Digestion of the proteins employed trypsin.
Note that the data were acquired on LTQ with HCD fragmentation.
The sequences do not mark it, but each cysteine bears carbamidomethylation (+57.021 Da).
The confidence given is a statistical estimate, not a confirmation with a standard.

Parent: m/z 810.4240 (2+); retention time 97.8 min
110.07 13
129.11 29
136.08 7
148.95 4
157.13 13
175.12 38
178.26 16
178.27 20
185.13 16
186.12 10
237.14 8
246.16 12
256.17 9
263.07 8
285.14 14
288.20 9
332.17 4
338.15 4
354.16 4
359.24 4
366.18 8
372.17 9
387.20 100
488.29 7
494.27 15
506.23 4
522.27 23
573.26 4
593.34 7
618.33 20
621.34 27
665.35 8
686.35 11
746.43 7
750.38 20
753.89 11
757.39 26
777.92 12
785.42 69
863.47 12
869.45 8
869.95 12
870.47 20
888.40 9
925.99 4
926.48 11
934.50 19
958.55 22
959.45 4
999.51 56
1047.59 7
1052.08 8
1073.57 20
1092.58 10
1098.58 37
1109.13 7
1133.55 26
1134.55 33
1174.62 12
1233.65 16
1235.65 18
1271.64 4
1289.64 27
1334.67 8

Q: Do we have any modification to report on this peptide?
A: No, nothing to report.

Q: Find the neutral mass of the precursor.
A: It comes to 1618.833 Da, via (m/z − 1.00728) × 2.

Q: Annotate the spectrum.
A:
* 175.12 = y1
* 387.20 = y3
* 573.26 = y5
* 686.35 = y6
* 757.39 = y7
* 870.47 = y8
* 999.51 = y9
* 1098.58 = y10
* 1235.65 = y11
* 618.33 = y11 2+
* 753.89 = y14 2+
* 185.13 = b2
* 256.17 = b3
* 522.27 = b5
* 621.34 = b6
* 750.38 = b7
* 863.47 = b8
* 934.50 = b9
* 1047.59 = b10
* 1233.65 = b12
* 157.13 = a2
* 494.27 = a5
* 593.34 = a6
* 237.14 = internal-HV
* 338.15 = internal-AEH
* 366.18 = internal-EHV
* 110.07 = imm(H)

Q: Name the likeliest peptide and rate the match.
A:
- IAAEHVELALADPDR (confidence 99%)

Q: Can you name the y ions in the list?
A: y1, y3, y5, y6, y7, y8, y9, y10, y11 and y14.